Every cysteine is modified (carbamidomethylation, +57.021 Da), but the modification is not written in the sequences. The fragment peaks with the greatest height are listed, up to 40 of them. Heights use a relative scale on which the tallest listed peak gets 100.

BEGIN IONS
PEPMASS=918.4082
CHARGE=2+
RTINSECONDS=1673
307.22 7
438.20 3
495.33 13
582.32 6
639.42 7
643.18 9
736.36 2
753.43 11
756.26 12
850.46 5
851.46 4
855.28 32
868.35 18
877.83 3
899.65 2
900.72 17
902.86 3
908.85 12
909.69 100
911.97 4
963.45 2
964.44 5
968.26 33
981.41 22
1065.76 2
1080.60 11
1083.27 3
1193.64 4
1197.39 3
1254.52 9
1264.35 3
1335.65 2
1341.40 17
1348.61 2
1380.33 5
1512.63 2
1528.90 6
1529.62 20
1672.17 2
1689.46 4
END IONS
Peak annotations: 307.22 [y2]; 438.20 [y3]; 495.33 [y4]; 582.32 [y5]; 639.42 [y6]; 643.18 [b6]; 736.36 [y7-NH3]; 753.43 [y7]; 756.26 [b7]; 850.46 [y8-H2O]; 855.28 [b8]; 868.35 [y8]; 909.69 [prec-H2O 2+]; 963.45 [y9-H2O]; 964.44 [y9-NH3]; 968.26 [b9]; 981.41 [y9]; 1080.60 [y10]; 1083.27 [b10]; 1193.64 [y11]; 1197.39 [b11]; 1254.52 [b12]; 1335.65 [y13]; 1341.40 [b13]; 1512.63 [b15-NH3]; 1529.62 [b15]; 1689.46 [b16]
ID: [Acetyl]-DDEVAALVIDNGSGMCK (very strong, 99%)
Modifications: acetylation on the N-terminus
Molecular formula: C74H122N20O30S2
Calculated mass: 1834.8077 Da
Explained intensity: 85%
Bonds covered: 12 of 16
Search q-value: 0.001
Protein match: Beta actin (A4D0I0)
Residues: 2-18
Observed mass: 1834.802 Da
Order taken from the database: D1-V4

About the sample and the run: Sample origin: Doryteuthis pealeii. The sample: extract: SDS-PAGE in-gel tryptic digest. Protease: trypsin. Fragmentation: CID; instrument: LTQ Orbitrap. MS2 resolution: low (0.5 m/z tolerance).